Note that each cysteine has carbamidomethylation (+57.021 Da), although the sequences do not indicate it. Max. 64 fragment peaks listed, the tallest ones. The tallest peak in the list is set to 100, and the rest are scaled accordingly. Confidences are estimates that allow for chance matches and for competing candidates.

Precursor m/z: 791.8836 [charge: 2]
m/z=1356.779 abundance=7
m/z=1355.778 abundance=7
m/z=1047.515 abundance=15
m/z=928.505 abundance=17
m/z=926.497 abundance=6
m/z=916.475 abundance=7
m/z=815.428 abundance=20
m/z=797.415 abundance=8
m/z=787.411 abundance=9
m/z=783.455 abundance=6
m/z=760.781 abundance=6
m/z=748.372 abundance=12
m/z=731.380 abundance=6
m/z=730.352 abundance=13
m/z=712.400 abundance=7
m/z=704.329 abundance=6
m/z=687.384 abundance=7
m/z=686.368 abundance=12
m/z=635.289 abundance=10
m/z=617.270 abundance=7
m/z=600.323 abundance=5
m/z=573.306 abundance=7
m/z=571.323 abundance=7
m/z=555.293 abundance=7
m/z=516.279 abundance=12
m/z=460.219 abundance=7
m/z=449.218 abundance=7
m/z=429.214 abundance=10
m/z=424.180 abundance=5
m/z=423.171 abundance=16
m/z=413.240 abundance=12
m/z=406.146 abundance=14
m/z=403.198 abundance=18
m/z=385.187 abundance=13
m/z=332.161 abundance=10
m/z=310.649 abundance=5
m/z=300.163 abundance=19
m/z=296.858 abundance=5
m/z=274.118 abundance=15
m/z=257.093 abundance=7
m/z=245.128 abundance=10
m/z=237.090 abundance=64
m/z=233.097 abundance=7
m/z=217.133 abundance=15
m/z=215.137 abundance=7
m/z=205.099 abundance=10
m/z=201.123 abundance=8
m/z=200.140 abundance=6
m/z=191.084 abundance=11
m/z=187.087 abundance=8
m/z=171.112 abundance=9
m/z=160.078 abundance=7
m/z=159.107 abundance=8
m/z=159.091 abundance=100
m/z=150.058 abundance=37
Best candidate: MTPFSAIGLELWSM
Estimated confidence: 99%
Also possible: none
Molecular formula: C73H111N15O20S2 | Mass error: -2.8 ppm | Bonds covered: 7 of 13 | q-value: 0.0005 | Observed mass: 1581.753 Da
Ions assigned: 150.06 -> y1; 159.09 -> imm. W; 171.11 -> internal-IG; 205.10 -> a2; 217.13 -> internal-PF-CO; 233.10 -> b2; 237.09 -> y2; 245.13 -> internal-PF; 274.12 -> internal-WS; 332.16 -> internal-PFS; 403.20 -> internal-PFSA; 413.24 -> internal-IGLE; 423.17 -> y3; 429.21 -> internal-ELW; 516.28 -> internal-PFSAI; 573.31 -> internal-PFSAIG; 617.27 -> b6-H2O; 635.29 -> b6; 730.35 -> b7-H2O; 748.37 -> b7; 1047.52 -> b10

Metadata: Taxonomy: Cricetulus griseus. The sample: strain: CHO-K1 (monoclonal antibody producing); material: cells; medium: SFM-II; treatment: 37 °C (no shift). Cleavage enzyme: trypsin. Peptides were fragmented with HCD and the spectra were recorded on Orbitrap Eclipse.